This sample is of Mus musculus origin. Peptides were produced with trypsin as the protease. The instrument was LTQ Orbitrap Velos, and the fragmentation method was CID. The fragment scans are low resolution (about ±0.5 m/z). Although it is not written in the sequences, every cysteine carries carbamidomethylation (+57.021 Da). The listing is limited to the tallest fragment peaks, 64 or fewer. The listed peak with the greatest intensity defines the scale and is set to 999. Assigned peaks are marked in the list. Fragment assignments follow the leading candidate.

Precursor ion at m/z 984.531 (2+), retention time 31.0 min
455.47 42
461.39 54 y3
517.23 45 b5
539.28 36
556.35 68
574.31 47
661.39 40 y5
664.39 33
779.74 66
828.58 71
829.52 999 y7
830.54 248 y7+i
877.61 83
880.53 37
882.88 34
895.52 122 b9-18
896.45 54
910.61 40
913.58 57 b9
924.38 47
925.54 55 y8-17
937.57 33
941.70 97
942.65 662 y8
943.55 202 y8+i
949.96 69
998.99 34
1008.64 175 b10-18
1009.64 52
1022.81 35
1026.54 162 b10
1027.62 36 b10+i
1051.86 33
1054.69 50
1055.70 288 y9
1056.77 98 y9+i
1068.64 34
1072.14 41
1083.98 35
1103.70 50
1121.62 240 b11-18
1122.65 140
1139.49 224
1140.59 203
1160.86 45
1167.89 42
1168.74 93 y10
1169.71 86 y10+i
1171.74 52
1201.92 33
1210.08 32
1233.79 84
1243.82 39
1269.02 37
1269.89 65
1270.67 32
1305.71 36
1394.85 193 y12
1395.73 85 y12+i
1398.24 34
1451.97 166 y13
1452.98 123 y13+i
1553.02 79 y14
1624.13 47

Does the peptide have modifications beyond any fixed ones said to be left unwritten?
Yes: a heavy SILAC label on R18.

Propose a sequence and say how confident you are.
- TQDATGPELILPASIEFR[Label:13C(6)15N(4)]	99%

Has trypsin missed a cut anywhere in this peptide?
Missed cleavages: none.